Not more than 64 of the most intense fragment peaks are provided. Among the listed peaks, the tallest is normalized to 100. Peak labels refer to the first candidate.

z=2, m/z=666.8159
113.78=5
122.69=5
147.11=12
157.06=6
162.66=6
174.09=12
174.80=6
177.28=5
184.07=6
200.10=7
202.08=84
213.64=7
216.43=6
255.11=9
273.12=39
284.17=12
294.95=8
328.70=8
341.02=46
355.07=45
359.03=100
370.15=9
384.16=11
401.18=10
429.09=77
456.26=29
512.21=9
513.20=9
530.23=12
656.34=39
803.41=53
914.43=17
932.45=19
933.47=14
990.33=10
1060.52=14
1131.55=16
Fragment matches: 147.11: y1+, 284.17: y2+, 456.26: y4+, 656.34: y6+, 803.41: y7+, 932.45: y8+, 1060.52: y9+, 1131.55: y10+, 202.08: b2+, 273.12: b3+, 401.18: b4+, 530.23: b5+, 914.43: y8-H2O+, 184.07: b2-H2O+, 255.11: b3-H2O+, 384.16: b4-NH3+, 512.21: b5-H2O+, 513.20: b5-NH3+, 174.09: a2+, 200.10: int. AQ
Best hit: NSAQQ[Deamidated]FAETAHK
Confidence: 99%
Close rivals: n/a
Mods: deamidation on Q5; Bonds covered: 8 of 11; From protein: Syntaxin-binding protein 6 (STXBP6, Q8NFX7); Organism: Homo sapiens; Order taken from the database: N1-S2, A7-E8, T9-A10

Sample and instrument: Organism of origin: Homo sapiens. Peptides were produced with trypsin as the protease. Precursors were fragmented using HCD.